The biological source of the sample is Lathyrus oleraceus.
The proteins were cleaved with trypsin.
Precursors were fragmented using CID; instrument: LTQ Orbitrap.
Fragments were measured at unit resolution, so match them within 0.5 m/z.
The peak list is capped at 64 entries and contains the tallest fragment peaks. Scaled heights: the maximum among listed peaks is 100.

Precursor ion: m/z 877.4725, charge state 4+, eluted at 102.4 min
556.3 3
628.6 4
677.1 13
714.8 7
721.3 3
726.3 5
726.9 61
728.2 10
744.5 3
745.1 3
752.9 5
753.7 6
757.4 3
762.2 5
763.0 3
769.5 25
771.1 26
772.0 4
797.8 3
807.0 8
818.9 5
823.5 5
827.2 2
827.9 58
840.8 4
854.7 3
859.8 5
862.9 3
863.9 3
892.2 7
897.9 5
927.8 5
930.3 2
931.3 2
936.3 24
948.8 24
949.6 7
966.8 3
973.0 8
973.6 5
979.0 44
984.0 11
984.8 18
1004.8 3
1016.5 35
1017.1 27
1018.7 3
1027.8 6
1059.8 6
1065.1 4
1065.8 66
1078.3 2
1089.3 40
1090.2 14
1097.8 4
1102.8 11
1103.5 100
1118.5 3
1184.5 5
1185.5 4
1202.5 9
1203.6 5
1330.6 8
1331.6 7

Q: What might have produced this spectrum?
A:
  TVLFLQDNGTLKPLAIELSTPHPQGDSFGPVSK (very high, 99%)

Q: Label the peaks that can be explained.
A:
| m/z | ion |
|---|---|
| 556.3 | b5-H2O |
| 677.1 | y13++ |
| 721.3 | y7 |
| 771.1 | b14++ or y15++ |
| 827.9 | y16++ |
| 862.9 | b16++ |
| 931.3 | b8 |
| 948.8 | y18++ |
| 984.0 | y19++ or b18++ |
| 1016.5 | y29+++ |
| 1089.3 | b10 or y21++ |
| 1102.8 | y31+++ |
| 1118.5 | y11 |
| 1184.5 | b11-H2O |
| 1202.5 | b11 |
| 1203.6 | b11 iso1 |
| 1330.6 | b12 |
| 1331.6 | b12 iso1 |